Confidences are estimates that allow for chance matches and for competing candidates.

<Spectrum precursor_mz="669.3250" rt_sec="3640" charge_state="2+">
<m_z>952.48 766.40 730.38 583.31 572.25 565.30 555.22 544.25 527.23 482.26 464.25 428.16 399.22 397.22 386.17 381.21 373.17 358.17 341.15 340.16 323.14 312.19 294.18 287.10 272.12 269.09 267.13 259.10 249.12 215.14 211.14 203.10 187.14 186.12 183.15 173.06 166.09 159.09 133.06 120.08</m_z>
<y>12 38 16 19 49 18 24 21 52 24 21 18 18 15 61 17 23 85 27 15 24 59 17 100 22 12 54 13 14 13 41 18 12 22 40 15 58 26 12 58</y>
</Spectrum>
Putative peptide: GDNVWPITSTTF
Estimated probability: 99%
Mods: none
Formula: C61H88N14O20
Monoisotopic mass: 1336.6299 Da
Precursor error: +4.1 ppm
Matched intensity: 72%
Bond coverage: 6 of 11
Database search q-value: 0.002
Observed mass: 1336.635 Da
Specificity: one end was not made by the enzyme
Order taken from the database: G1-D2, P6-T10
Ion assignments: 166.09 y1, 267.13 y2, 766.40 y7, 952.48 y8, 173.06 b2, 287.10 b3, 386.17 b4, 572.25 b5, 249.12 y2-H2O, 269.09 b3-H2O, 555.22 b5-NH3, 259.10 a3, 358.17 a4, 544.25 a5, 183.15 internal PI-CO, 187.14 internal IT-CO, 203.10 internal TT, 211.14 internal PI, 215.14 internal IT, 294.18 internal PIT-H2O, 312.19 internal PIT, 397.22 internal WPI, 399.22 internal PITS, 120.08 immonium F, 159.09 immonium W

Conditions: Enzyme: trypsin. Which instrument and fragmentation? Q Exactive and HCD.